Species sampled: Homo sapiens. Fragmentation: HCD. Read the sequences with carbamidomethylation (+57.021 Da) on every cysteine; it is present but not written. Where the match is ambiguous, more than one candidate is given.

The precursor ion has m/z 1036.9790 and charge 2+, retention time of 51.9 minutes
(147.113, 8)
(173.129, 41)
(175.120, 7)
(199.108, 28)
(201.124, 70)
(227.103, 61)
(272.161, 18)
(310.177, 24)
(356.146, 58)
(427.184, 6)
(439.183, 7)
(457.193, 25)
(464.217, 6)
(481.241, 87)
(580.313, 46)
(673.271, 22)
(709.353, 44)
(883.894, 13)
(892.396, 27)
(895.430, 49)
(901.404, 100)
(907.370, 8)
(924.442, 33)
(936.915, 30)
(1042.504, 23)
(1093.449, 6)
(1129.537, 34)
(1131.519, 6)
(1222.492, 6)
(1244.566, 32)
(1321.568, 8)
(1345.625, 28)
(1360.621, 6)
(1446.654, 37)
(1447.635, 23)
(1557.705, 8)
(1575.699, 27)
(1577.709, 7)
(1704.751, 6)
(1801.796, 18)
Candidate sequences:
1. SLAPEETTDSFWEVGNYK (near certain)
Mods: none
Precursor error: +2.9 ppm
Share of listed intensity explained: 88%
Backbone bonds with an ion: 15 of 17
Precursor neutral mass: 2071.943 Da
Order not fixed by the main ion series: S1-L2, G15-N16
Ion assignments:
* 147.113 = y1
* 173.129 = a2
* 199.108 = int. PE-CO
* 201.124 = b2
* 227.103 = int. PE
* 272.161 = b3
* 310.177 = y2
* 356.146 = int. PEE
* 427.184 = int. APEE
* 457.193 = int. PEET
* 464.217 = y4-NH3
* 481.241 = y4
* 580.313 = y5
* 673.271 = int. PEETTD
* 709.353 = y6
* 892.396 = y15-H2O(2+)
* 895.430 = y7
* 901.404 = y15(2+)
* 936.915 = y16(2+)
* 1042.504 = y8
* 1129.537 = y9
* 1244.566 = y10
* 1345.625 = y11
* 1446.654 = y12
* 1557.705 = y13-H2O
* 1575.699 = y13
* 1704.751 = y14
* 1801.796 = y15